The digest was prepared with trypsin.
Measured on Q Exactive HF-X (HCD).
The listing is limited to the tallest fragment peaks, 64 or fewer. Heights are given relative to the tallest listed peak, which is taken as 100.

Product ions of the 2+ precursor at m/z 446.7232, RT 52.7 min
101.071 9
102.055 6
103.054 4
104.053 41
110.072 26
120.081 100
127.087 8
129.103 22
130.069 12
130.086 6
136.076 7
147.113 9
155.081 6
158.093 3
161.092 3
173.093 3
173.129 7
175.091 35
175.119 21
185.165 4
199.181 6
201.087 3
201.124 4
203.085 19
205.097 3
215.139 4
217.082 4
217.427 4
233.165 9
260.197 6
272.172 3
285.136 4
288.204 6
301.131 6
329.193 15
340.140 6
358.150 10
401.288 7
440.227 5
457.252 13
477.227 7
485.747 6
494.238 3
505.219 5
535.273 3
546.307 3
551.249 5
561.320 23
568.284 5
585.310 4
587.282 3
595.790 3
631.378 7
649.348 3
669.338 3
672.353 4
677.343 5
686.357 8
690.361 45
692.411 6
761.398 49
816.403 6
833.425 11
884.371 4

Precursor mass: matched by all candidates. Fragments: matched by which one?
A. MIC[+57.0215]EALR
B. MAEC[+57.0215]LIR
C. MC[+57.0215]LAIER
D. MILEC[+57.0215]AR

The answer is MAEC[+57.0215]LIR, option B. b and y ions matched to peaks: 3 for A, 7 for B, 2 for C and 2 for D.

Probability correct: 0.99
Assigned peaks:
* 761.398 = y6
* 690.361 = y5
* 104.053 = Imm-M
* 175.091 = a2
* 561.320 = y4
* 175.119 = y1
* 203.085 = b2
* 401.288 = y3
* 288.204 = y2
* 102.055 = Imm-E
* 672.353 = y5-H2O
* 158.093 = y1-NH3